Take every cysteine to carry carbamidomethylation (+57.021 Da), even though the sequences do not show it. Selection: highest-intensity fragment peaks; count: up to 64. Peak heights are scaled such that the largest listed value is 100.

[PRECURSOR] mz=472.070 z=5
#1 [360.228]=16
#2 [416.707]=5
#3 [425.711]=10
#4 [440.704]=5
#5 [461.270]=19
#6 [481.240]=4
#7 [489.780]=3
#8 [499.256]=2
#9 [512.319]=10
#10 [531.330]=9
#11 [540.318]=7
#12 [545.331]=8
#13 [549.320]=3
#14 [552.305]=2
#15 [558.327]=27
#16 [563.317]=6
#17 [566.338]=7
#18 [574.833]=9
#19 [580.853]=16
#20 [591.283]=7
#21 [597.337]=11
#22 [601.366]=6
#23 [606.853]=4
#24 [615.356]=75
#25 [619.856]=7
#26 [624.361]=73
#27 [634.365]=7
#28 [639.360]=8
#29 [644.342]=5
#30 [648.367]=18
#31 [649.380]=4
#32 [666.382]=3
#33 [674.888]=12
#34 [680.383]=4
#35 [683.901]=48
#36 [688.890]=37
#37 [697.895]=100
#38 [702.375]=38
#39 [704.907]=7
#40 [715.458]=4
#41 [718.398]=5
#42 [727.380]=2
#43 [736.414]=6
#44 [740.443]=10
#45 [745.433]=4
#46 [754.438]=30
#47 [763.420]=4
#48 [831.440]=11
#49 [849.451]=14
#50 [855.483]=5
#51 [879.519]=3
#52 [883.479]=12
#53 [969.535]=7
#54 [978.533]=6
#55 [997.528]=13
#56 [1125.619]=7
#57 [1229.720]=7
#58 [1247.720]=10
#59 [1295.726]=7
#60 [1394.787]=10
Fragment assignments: y4 (360.228), y5 (461.270), y6 (558.327), y7 (615.356), y8 (702.375), y9 (849.451), b5 (512.319), b8 (879.519), b10++ (545.331), b11++ (580.853), b12 (1247.720), b12++ (624.361), b13 (1394.787), b13++ (697.895), b14++ (754.438), b19+++ (666.382), b21+++ (718.398), y6-H2O (540.318), y7-H2O (597.337), y9-H2O (831.440), y9-NH3++ (416.707), b12-H2O (1229.720), b13-H2O++ (688.890), b14-H2O++ (745.433), internal PNRPIA (649.380)
Top candidate: VGLKNPNRPIASFIFSGPTGVGK
Confidence: confident
Backbone bonds with an ion: 13 of 22
Stretches of unproven order: V1-N5, P6-R8, P9-I10, G20-V21, G22-K23

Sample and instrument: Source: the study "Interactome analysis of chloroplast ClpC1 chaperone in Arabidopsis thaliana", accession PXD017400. In terms of species, the sample is from Arabidopsis thaliana. Sample conditions: material: rosette leaf, StrepTactin affinity eluate. Proteolysis was carried out with trypsin. Spectra were acquired on Q Exactive.